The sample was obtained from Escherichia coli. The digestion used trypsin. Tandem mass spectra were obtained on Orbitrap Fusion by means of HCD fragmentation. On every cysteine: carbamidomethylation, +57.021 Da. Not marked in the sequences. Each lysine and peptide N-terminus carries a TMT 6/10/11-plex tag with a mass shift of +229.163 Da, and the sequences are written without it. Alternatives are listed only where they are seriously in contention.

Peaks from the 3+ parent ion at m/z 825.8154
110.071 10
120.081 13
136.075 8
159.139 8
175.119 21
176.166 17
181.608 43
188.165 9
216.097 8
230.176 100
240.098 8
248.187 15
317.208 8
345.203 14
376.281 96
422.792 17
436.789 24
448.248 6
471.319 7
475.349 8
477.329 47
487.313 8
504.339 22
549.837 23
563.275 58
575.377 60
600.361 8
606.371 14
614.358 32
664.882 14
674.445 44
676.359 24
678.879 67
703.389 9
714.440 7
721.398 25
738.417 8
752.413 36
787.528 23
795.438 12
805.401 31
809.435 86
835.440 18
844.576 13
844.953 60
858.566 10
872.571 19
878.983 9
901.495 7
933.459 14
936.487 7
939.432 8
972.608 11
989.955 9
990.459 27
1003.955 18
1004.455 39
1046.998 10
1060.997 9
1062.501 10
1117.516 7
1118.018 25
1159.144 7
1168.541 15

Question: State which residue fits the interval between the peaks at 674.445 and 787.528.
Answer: Gap: 113.083 | Match: leucine or isoleucine (L/I) | Residue mass: 113.084

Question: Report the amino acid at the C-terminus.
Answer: K = lysine.

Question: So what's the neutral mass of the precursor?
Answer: Neutral mass = 3 × (m/z − 1.00728) = 2474.424 Da.

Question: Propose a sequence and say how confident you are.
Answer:
- DKGLPEEEFNALVAQK, firm

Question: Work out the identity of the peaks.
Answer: 120.081 (immonium F); 317.208 (a1+); 345.203 (b1+); 376.281 (y1+); 436.789 (b4++); 487.313 (y2-NH3+); 504.339 (y2+); 549.837 (b6++); 575.377 (y3+); 614.358 (b7++); 674.445 (y4+); 678.879 (b8++); 752.413 (b9++); 787.528 (y5+); 809.435 (b10++); 844.576 (a4+); 844.953 (b11++); 858.566 (y6+); 872.571 (b4+); 878.983 (y14-NH3++); 901.495 (b12++); 972.608 (y7+)

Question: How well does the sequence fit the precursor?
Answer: Taking 825.8069 as the calculated m/z, the error equals +10.3 ppm.

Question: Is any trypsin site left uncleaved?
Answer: The number of missed sites is 1: after K2.